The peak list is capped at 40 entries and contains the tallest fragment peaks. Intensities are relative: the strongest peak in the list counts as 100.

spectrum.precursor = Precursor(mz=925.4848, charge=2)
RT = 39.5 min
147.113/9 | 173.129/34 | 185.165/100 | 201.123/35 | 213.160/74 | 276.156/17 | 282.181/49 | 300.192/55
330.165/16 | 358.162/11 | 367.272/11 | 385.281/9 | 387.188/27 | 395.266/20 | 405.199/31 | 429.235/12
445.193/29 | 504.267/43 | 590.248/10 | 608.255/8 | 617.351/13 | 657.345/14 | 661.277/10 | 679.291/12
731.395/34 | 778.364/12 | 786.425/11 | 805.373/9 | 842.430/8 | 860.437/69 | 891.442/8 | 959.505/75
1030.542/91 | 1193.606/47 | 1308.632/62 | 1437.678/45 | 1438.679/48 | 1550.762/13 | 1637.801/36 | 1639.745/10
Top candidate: IVSLEDYAVENIVEEK
ID confidence: 90%
Other candidates: none
Precursor mass error: +10.5 ppm
From protein: PSP1 domain protein (Celly_1415, F0RHX8)
Position in protein: 331-346
Protein's organism: Cellulophaga lytica
Observed mass: 1848.955 Da
Fragment assignments:
147.113/9 "y(1)" | 173.129/34 "int(SL-CO)" | 185.165/100 "a(2)" | 201.123/35 "int(SL)" | 213.160/74 "b(2)" | 276.156/17 "y(2)" | 282.181/49 "b(3)-H2O" | 300.192/55 "b(3)"
330.165/16 "int(SLE)" | 358.162/11 "int(LED)" | 367.272/11 "none" | 385.281/9 "none" | 387.188/27 "y(3)-H2O" | 395.266/20 "b(4)-H2O" | 405.199/31 "y(3)" | 429.235/12 "int(VSLE)"
445.193/29 "int(SLED)" | 504.267/43 "y(4)" | 590.248/10 "none" | 608.255/8 "none" | 617.351/13 "y(5)" | 657.345/14 "b(6)" | 661.277/10 "none" | 679.291/12 "none"
731.395/34 "y(6)" | 778.364/12 "none" | 786.425/11 "none" | 805.373/9 "none" | 842.430/8 "y(7)-H2O" | 860.437/69 "y(7)" | 891.442/8 "b(8)" | 959.505/75 "y(8)"
1030.542/91 "y(9)" | 1193.606/47 "y(10)" | 1308.632/62 "y(11)" | 1437.678/45 "y(12)" | 1438.679/48 "y(12)+i" | 1550.762/13 "y(13)" | 1637.801/36 "y(14)" | 1639.745/10 "none"

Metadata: The study's record names Cellulophaga lytica and Pseudosulfitobacter pseudonitzschiae. Experimental condition: material: cells from agar colonies; medium: RMAR agar (1.2% agar). Enzymatic digestion was performed using trypsin. Fragmentation: HCD; instrument: Orbitrap Exploris 480.